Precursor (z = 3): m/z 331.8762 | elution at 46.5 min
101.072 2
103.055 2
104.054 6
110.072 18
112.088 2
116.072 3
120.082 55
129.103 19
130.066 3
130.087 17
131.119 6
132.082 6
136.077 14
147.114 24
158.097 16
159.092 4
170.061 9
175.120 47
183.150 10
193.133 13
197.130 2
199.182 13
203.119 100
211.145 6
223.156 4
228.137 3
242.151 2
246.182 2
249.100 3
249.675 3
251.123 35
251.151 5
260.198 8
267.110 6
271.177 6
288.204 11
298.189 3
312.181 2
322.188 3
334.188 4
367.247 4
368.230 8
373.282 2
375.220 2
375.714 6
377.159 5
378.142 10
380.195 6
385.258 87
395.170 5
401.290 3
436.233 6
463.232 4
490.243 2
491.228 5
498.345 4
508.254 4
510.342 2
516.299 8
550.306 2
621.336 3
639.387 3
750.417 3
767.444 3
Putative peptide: LLQEHILK
Posterior probability: 0.99
Modified residues: none | Molecular formula: C46H80N12O12 | Theoretical neutral mass: 992.6019 Da | Precursor error: +4.9 ppm | Intensity explained: 18% | Bonds covered: 6 of 7 | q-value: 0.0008 | Residues the ladder does not order: none
Identified fragments:
147.11 → y1
260.20 → y2
373.28 → y3
510.34 → y4
639.39 → y5
767.44 → y6
621.34 → b5
129.10 → y1-H2O
130.09 → y1-NH3
750.42 → y6-NH3
375.22 → y6-H2O²⁺
375.71 → y6-NH3²⁺
199.18 → a2
101.07 → imm Q
110.07 → imm H

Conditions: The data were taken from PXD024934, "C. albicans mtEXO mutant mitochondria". The sample comes from Candida albicans. Experimental condition: material: isolated mitochondria; extract: FASP trypsin digest. Protein digestion was performed with trypsin. Acquisition: HCD on LTQ Orbitrap Elite.